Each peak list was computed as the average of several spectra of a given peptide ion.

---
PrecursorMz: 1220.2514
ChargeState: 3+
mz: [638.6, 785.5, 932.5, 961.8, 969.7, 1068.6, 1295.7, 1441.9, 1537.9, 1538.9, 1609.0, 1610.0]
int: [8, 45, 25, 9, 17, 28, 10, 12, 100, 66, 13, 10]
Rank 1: EREEAAVFGSETTTNVTDLAPPTDVKDEWPEPK (0.60)
Interpreted peaks: 1537.9: y13 | 1609.0: y14 +A | 932.5: b8 | 638.6: y5-18 | 785.5: y6 or b7 | 969.7: y17^2 or b18^2 | 1538.9: y13 isotope | 1610.0: y14 isotope

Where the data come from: The sample was sourced from Zea mays. Peptide fragmentation: HCD. Fragments were measured at unit resolution, so match them within 0.5 m/z.